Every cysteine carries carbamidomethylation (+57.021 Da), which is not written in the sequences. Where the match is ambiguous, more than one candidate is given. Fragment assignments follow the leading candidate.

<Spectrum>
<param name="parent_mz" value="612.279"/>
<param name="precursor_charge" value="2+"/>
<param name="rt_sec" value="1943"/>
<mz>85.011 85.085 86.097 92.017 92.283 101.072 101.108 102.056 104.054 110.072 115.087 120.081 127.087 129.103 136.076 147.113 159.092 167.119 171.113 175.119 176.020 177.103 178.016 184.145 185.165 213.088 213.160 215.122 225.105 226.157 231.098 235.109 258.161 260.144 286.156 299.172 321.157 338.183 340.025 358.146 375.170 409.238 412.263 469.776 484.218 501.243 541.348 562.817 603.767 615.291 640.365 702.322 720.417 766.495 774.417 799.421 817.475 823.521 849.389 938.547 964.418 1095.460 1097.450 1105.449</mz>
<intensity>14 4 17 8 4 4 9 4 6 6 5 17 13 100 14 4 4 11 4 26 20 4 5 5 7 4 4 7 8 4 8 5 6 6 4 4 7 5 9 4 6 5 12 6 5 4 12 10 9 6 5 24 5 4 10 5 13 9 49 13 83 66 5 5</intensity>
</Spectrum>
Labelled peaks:
ion	m/z
a1	101.108
imm. M	104.054
imm. F	120.081
imm. Y	136.076
y1	175.119
int. FS	235.109
b2	260.144
y2-17	321.157
y2	338.183
b3-17	358.146
b3	375.170
y3-17	484.218
y3	501.243
precursor-17^2	603.767
y4	615.291
y5	702.322
y6	849.389
y7	964.418
y8	1095.460
Peptide matches:
1. KMDFSNYYR (confidence 99%)
Modifications: none
Formula: C55H78N14O16S
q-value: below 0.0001
Taxon: Gibberella zeae
Order taken from the database: none
Probable co-eluting peptide: VWDGPKPVGIR [z=2] - b2 286.156, y5 541.348, y7 766.495, y8 823.521, y9 938.547

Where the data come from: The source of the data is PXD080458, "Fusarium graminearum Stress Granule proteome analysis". The biological material was derived from Fusarium graminearum. Sample conditions: extract: stress granule-enriched fraction. Protease used: trypsin. Acquisition was done on Q Exactive.